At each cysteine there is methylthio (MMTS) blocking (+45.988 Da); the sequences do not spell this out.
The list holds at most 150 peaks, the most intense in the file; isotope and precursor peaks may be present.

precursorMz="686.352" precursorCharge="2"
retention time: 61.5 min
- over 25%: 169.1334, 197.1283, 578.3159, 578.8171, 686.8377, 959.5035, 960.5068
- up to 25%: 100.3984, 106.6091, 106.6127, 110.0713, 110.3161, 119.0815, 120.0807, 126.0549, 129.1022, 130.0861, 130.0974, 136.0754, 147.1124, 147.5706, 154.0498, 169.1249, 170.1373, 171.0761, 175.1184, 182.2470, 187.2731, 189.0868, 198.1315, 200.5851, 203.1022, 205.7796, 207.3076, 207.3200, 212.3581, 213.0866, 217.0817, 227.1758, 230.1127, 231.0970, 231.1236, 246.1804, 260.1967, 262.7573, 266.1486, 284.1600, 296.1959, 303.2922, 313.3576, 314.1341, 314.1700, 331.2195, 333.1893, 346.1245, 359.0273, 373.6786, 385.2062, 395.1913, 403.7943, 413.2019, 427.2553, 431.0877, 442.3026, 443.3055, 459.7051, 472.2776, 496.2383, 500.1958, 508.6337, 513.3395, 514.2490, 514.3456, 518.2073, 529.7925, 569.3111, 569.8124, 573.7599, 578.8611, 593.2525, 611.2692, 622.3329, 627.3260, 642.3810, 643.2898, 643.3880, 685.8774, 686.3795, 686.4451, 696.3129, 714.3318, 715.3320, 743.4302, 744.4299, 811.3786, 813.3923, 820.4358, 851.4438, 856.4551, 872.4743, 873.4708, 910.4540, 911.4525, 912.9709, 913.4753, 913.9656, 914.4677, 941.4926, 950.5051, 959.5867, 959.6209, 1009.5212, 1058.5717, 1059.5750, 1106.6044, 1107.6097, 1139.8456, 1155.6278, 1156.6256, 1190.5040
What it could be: {"SEPVSETEAPVVK": "almost certain"}
Modified residues: none
Elemental formula: C59H98N14O23
Theoretical neutral mass: 1370.6929 Da
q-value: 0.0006
Taxon: Mus musculus
Residues whose order the peaks leave open: S1-E2, P10-V11
Fragment ions: 147.1124 -> y1, 246.1804 -> y2, 442.3026 -> y4, 513.3395 -> y5, 642.3810 -> y6, 743.4302 -> y7, 872.4743 -> y8, 959.5035 -> y9, 1058.5717 -> y10, 529.7925 -> y10^2, 1155.6278 -> y11, 578.3159 -> y11^2, 217.0817 -> b2, 314.1341 -> b3, 413.2019 -> b4, 129.1022 -> y1-H2O, 130.0861 -> y1-NH3, 941.4926 -> y9-H2O, 569.3111 -> y11-H2O^2, 395.1913 -> b4-H2O, 611.2692 -> b6-H2O, 189.0868 -> a2, 385.2062 -> a4, 169.1334 -> int. PV-CO, 197.1283 -> int. PV, 203.1022 -> int. ET-CO, 213.0866 -> int. ET-H2O, 231.0970 -> int. ET, 266.1486 -> int. PVS-H2O, 284.1600 -> int. PVS, 296.1959 -> int. PVV, 514.2490 -> int. PVSET, 643.2898 -> int. PVSETE, 170.1373 -> int. PV-CO M+1, 198.1315 -> int. PV M+1, 443.3055 -> y4 M+1, 514.3456 -> y5 M+1, 569.8124 -> y11-H2O^2 M+1, 578.8171 -> y11^2 M+1, 643.3880 -> y6 M+1, 744.4299 -> y7 M+1, 873.4708 -> y8 M+1, 960.5068 -> y9 M+1, 1059.5750 -> y10 M+1, 1156.6256 -> y11 M+1

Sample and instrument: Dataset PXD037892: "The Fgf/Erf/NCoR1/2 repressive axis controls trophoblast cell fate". Species of origin: Mus musculus. Anti-FLAG M2 co-immunoprecipitation from nuclear extracts of Tbl1x-3xFlag trophoblast stem cells; on-bead trypsin/LysC digestion; nano RSLC coupled to Orbitrap Fusion Lumos or Q Exactive HF. Recorded for this sample: strain: TSGFP trophoblast stem cell line; material: trophoblast stem cells; genotype: Tbl1x-3xFlag overexpression; treatment: PD0325901; dose: 3 µM; extract: anti-FLAG co-immunoprecipitation of nuclear extract, on-bead digest; method: Q Exactive HF. Peptides were generated by digestion with trypsin. Fragmentation mode: HCD.